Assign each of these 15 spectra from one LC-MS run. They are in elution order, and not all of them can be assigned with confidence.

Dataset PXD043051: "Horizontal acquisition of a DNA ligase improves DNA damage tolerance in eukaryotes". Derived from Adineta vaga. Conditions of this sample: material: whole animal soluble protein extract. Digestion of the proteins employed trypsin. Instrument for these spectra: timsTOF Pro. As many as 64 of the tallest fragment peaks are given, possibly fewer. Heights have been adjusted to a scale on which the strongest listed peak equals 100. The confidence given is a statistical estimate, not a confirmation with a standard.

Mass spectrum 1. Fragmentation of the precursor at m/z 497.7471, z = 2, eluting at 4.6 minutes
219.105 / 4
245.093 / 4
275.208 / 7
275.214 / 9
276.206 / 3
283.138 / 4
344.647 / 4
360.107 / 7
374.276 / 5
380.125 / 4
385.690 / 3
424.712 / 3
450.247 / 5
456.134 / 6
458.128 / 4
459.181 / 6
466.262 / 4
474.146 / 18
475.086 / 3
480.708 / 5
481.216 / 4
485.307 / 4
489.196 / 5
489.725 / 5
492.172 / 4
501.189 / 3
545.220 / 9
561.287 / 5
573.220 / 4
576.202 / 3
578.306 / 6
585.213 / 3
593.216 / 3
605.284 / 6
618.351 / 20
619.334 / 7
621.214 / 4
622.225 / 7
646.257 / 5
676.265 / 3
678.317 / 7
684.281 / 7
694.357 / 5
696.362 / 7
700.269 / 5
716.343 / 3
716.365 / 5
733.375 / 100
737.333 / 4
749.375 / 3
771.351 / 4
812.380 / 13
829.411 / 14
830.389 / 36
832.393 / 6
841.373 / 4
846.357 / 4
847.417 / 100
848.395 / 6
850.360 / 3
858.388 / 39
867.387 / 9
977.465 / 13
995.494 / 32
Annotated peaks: 245.093 b2-17; 275.208 y2; 360.107 internal DDE; 374.276 y3; 474.146 internal NDDE; 485.307 y4-18; 492.172 b4; 618.351 y5; 621.214 b5; 716.343 y6-17; 733.375 y6; 829.411 y7-18; 830.389 y7-17; 847.417 y7
Best match: FNDDEVKK [almost certain]
Bond coverage: 6 of 7

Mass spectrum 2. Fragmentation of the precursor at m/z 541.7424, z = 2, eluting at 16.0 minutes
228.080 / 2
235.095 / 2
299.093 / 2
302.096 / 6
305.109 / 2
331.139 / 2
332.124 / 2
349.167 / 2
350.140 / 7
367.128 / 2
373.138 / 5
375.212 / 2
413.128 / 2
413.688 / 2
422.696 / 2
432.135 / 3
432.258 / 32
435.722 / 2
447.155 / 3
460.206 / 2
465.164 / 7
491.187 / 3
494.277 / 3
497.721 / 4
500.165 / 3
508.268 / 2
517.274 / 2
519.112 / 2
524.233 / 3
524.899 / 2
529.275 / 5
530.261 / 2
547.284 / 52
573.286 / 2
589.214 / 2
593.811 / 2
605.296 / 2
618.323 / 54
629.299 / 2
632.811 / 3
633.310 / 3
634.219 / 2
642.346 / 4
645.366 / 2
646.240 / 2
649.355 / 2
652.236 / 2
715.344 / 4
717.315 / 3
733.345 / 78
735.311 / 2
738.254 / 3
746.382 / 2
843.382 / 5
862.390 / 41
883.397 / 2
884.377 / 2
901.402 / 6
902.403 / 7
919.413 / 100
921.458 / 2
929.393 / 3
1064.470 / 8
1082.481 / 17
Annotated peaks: 302.096 internal GED; 332.124 b3-18; 350.140 b3; 373.138 internal GEDA; 422.696 y8-18^2+; 432.258 y4; 447.155 b4-18; 460.206 y9^2+; 465.164 b4; 529.275 y5-18; 530.261 y5-17; 547.284 y5; 618.323 y6; 715.344 y7-18; 733.345 y7; 738.254 b7; 862.390 y8; 901.402 y9-18; 902.403 y9-17; 919.413 y9; 1082.481 precursor
Best match: YGEDADSAVR [almost certain]
Bond coverage: 7 of 9

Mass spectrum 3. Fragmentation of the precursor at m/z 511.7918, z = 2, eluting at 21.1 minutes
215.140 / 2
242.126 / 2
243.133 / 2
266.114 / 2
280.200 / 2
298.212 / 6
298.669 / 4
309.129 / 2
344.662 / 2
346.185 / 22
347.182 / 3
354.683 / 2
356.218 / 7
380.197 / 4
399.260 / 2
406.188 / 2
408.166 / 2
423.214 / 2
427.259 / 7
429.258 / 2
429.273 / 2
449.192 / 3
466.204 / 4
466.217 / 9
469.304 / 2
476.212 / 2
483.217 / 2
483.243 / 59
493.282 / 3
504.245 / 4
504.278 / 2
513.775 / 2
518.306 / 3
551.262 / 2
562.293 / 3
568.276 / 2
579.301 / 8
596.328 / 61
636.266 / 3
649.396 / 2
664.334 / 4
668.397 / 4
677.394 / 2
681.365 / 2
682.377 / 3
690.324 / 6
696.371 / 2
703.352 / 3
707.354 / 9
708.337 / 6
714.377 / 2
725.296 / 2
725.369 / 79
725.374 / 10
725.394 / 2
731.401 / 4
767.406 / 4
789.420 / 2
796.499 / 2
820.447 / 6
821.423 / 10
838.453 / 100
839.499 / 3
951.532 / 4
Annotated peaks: 215.140 internal LE-28; 242.126 y4^2+; 243.133 internal LE; 280.200 b3-18; 298.212 b3; 298.669 y5^2+; 309.129 internal HGN; 346.185 y3; 356.218 internal LLE; 399.260 a4; 427.259 b4; 466.217 y4-17; 469.304 internal LLEI; 483.243 y4; 579.301 y5-17; 596.328 y5; 677.394 b6; 707.354 y6-18; 708.337 y6-17; 725.369 y6; 820.447 y7-18; 821.423 y7-17; 838.453 y7; 951.532 y8
Best match: ALLEIHGNR [almost certain]
Bond coverage: 6 of 8

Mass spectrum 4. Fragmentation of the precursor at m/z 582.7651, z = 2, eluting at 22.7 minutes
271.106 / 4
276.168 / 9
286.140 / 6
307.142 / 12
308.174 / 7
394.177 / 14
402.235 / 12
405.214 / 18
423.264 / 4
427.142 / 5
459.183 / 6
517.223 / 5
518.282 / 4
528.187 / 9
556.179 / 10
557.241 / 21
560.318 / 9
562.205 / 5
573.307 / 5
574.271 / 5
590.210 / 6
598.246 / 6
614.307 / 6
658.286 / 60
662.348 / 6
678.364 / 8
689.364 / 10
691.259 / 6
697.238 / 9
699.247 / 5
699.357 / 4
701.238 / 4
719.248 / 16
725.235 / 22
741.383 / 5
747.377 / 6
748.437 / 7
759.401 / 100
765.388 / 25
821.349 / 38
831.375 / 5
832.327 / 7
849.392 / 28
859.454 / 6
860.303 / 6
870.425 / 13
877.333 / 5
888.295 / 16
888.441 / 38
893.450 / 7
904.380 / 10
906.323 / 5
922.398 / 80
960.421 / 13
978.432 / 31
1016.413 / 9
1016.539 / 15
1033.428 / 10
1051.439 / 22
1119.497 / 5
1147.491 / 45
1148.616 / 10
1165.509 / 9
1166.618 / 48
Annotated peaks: 307.142 y2; 394.177 y3; 517.223 y8-18^2+; 557.241 y4; 658.286 y5; 821.349 y6; 904.380 y7-18; 922.398 y7; 1033.428 y8-18; 1051.439 y8
Best match: LETYTYSC[Carbamidomethyl]K [almost certain]
Bond coverage: 7 of 8

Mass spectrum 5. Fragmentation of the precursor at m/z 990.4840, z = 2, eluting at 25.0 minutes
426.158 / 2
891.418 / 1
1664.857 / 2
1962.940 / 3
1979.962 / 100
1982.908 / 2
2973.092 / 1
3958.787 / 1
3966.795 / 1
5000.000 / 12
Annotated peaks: 426.158 b3; 891.418 y8; 1664.857 y15-18; 1979.962 precursor
Best match: C[Carbamidomethyl]HQPEKPLVSDDLTGQR [about even]

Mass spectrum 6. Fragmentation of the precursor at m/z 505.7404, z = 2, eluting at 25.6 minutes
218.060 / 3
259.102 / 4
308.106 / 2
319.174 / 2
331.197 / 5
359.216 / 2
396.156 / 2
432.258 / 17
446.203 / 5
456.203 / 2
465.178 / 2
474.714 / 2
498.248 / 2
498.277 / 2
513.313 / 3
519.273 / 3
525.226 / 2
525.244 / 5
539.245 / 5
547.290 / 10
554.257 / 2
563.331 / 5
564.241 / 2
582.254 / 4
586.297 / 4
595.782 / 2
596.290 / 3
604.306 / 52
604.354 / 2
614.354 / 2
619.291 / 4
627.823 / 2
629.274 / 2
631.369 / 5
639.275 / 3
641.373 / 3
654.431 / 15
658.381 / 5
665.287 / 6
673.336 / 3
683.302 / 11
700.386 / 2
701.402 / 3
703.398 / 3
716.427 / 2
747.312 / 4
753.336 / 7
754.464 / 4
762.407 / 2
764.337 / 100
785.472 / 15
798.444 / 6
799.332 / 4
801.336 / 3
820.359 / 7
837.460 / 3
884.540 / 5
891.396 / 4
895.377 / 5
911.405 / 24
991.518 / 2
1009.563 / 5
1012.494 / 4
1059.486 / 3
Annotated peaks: 218.060 internal C[Carbamidomethyl]G; 308.106 internal FC[Carbamidomethyl]; 319.174 y3; 432.258 y4; 456.203 y8^2+; 547.290 y5; 586.297 y6-18; 604.306 y6; 747.312 y7-17; 764.337 y7; 911.405 y8
Best match: VFC[Carbamidomethyl]GDLGSR [almost certain]
Bond coverage: 6 of 8

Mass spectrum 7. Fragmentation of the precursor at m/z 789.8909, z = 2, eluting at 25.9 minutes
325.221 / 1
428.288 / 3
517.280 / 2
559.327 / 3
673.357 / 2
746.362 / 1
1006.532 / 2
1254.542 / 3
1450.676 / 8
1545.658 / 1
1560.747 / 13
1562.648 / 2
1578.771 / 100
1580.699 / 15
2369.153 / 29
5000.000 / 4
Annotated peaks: 325.221 b3; 673.357 y6; 1254.542 y11
Best match: KPVGSNC[Carbamidomethyl]YGVDLNR [highly likely]
Bond coverage: 2 of 13
Source protein: Uncharacterized protein (XAT740_LOCUS45125, A0A815Z0W5)

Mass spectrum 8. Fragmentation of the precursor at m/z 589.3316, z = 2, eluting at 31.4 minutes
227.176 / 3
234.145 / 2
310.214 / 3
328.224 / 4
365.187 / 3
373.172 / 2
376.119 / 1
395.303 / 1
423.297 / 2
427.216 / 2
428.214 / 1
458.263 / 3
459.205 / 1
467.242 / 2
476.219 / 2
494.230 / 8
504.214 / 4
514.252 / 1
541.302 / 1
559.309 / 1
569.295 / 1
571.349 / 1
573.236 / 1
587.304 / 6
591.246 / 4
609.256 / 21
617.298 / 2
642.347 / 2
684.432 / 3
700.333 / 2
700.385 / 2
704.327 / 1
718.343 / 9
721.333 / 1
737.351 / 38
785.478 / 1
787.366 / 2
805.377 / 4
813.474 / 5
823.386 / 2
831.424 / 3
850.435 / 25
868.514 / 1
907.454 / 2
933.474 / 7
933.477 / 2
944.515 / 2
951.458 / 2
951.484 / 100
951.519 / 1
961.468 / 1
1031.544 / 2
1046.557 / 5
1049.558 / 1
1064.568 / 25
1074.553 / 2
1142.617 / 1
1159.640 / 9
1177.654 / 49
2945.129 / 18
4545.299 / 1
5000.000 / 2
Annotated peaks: 227.176 b2; 234.145 y2; 310.214 b3-18; 328.224 b3; 365.187 y3; 373.172 internal KDE; 376.119 internal DEM; 423.297 b4-18; 458.263 internal TLKD; 467.242 y8-18^2+; 476.219 y4-18; 494.230 y4; 504.214 internal KDEM; 591.246 y5-18; 609.256 y5; 684.432 b6; 737.351 y6; 785.478 a7; 813.474 b7; 850.435 y7; 933.474 y8-18; 944.515 b8; 951.484 y8; 1031.544 b9; 1046.557 y9-18; 1064.568 y9; 1177.654 precursor
Best match: LITLKDEMSK [almost certain]
Bond coverage: 9 of 9

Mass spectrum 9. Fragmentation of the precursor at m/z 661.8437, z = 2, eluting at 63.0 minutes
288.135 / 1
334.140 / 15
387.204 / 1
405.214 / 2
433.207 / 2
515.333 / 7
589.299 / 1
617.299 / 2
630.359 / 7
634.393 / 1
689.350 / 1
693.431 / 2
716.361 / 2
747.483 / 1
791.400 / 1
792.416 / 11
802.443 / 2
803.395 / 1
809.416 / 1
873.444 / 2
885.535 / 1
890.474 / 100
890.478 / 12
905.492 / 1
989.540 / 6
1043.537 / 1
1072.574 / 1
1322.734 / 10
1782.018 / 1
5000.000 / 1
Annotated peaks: 334.140 b3; 405.214 a4; 433.207 b4; 515.333 y4; 630.359 y5; 716.361 internal PYDQLV; 873.444 y7-17; 890.474 y7; 989.540 y8
Best match: ADFVPYDQLVR [highly likely]
Bond coverage: 4 of 10

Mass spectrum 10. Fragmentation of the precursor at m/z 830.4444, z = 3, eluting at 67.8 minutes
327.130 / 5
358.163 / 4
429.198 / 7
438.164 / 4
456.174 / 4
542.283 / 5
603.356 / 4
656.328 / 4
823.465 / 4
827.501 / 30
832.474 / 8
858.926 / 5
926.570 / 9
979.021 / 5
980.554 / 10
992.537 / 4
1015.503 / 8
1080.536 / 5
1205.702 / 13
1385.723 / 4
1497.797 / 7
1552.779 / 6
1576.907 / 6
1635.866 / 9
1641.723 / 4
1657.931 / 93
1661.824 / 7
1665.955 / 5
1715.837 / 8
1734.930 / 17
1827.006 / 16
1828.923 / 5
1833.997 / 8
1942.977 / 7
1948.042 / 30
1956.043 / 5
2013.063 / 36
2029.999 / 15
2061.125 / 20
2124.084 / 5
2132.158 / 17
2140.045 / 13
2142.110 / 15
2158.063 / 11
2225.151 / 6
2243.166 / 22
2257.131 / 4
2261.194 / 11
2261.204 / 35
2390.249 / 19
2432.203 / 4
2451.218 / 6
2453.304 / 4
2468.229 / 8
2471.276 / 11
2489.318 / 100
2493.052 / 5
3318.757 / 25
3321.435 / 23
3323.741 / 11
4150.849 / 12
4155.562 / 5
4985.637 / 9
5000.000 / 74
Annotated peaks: 429.198 b4; 542.283 b5; 979.021 b18^2+; 1385.723 y12; 1635.866 y14; 1734.930 y15; 1833.997 y16; 1948.042 y17; 2061.125 y18; 2132.158 y19; 2142.110 b20-17; 2243.166 y20-18; 2261.204 y20; 2390.249 y21; 2489.318 precursor
Best match: VEEAINVVHLLAEKTPVNSDRR [highly likely]
Bond coverage: 10 of 21

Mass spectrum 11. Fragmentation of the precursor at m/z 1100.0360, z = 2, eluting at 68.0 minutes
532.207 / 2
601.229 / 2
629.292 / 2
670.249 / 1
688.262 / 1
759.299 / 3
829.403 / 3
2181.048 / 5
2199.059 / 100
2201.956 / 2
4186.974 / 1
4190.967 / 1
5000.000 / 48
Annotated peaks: 532.207 b4; 601.229 b5-18; 629.292 y5; 688.262 b6-18; 759.299 b7-18; 829.403 y7; 2199.059 precursor
Best match: [Acetyl]-MEQTSSAGPVQIVSITEDHK [about even]

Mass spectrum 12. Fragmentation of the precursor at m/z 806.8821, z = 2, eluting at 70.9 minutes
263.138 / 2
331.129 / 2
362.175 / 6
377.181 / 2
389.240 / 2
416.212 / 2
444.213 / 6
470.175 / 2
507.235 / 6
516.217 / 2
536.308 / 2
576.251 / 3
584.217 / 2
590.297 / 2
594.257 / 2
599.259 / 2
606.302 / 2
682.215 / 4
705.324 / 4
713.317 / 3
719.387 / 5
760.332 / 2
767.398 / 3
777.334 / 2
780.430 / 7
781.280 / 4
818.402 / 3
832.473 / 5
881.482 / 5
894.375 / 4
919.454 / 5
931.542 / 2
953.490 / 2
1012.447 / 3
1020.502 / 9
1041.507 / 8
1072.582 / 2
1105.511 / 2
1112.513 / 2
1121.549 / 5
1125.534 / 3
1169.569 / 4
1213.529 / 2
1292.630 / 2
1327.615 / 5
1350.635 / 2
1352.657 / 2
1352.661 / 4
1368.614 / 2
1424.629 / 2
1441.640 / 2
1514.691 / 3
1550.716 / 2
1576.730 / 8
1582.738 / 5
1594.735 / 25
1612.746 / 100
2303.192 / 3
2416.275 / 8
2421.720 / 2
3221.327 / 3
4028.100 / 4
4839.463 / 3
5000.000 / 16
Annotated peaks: 331.129 b3; 389.240 y3; 416.212 a4; 444.213 b4; 536.308 y4; 780.430 y6; 881.482 y7; 1041.507 y8; 1169.569 y9
Best match: DTNLQC[Carbamidomethyl]TPFFLEK [highly likely]
Bond coverage: 7 of 12

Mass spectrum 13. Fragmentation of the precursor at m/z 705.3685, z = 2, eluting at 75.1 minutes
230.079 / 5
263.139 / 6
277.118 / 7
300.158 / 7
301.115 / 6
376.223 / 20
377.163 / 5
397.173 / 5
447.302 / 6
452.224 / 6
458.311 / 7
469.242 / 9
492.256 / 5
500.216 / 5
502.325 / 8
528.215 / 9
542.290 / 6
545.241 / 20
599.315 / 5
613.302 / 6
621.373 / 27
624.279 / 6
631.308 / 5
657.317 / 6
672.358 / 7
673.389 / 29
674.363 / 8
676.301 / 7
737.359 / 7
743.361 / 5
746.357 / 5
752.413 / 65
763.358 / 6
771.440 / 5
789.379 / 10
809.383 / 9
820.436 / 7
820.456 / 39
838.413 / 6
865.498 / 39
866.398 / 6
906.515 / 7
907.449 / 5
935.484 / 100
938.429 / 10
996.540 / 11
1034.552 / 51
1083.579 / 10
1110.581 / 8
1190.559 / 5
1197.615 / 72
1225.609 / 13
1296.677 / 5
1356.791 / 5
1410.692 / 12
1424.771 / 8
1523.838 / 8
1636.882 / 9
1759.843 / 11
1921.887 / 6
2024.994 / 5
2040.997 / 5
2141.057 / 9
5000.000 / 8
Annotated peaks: 300.158 b3; 301.115 internal ADN; 397.173 b4-17; 458.311 y4; 528.215 b5-17; 545.241 b5; 613.302 y10^2+; 621.373 y5; 752.413 y6; 865.498 y7; 996.540 y8; 1110.581 y9; 1225.609 y10
Best match: LADNMIMYGLIR [almost certain]
Bond coverage: 7 of 11
Probable second peptide in the scan: IVYVDFGNIEIK [z=2] - 376.223 b3; 502.325 y4; 673.389 y6; 820.456 y7; 935.484 y8; 1034.552 y9; 1197.615 y10

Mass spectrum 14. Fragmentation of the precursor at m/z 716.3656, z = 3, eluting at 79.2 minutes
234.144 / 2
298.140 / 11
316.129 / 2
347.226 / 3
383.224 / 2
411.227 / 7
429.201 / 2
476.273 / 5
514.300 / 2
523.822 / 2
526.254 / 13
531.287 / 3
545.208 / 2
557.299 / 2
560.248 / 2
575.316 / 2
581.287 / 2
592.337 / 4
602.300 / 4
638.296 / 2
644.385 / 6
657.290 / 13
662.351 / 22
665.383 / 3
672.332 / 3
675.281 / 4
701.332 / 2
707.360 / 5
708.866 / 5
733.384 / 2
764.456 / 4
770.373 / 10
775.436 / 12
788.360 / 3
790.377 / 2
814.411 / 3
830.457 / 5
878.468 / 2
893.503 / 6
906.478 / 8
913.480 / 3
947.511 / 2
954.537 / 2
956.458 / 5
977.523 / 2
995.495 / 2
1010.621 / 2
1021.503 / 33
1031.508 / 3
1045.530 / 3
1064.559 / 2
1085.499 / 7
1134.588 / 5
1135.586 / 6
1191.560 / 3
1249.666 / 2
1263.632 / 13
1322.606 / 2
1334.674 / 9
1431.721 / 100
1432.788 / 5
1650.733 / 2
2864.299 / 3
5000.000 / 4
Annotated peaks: 234.144 y2; 298.140 internal PAE; 316.129 internal WE; 347.226 y3; 411.227 internal PAEI; 429.201 internal AEID; 476.273 y4; 526.254 internal PAEID; 657.290 internal PAEIDM; 662.351 y5; 707.360 y12-18^2+; 775.436 y6; 906.478 y7; 1021.503 y8; 1134.588 y9; 1135.586 y9 13C; 1263.632 y10; 1334.674 y11; 1431.721 y12
Best match: FVAGNARPAEIDMIWELSK [highly likely]
Bond coverage: 11 of 18
Source protein: NADH dehydrogenase [ubiquinone] flavoprotein 1, mitochondrial (BJG266_LOCUS25842, A0A814V0M8)

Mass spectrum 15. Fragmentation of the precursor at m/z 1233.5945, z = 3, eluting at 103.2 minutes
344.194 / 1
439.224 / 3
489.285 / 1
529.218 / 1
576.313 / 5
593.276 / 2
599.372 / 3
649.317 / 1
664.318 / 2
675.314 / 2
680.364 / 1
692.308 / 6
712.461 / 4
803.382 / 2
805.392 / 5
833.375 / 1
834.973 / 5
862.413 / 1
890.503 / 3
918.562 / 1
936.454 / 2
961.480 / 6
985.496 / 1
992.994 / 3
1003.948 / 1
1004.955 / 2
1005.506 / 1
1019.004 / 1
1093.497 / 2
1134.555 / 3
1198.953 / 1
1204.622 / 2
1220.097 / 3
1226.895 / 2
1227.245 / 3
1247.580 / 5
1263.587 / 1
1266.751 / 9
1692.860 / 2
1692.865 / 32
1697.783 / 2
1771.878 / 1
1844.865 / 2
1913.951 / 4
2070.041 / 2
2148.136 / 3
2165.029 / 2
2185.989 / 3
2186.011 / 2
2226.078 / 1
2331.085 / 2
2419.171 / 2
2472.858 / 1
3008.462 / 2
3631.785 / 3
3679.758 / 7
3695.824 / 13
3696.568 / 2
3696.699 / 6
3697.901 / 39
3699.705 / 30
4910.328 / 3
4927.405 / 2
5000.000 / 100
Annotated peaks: 439.224 y3; 680.364 y5; 692.308 b6; 805.392 b7; 862.413 b8; 890.503 y7; 961.480 b9; 1204.622 y10; 1247.580 y21^2+; 1692.865 y14; 1697.783 b15-18
Best match: GVDYWALGVLMYEMSAGYPPFFADQPIQIYEK [highly likely]
Bond coverage: 10 of 31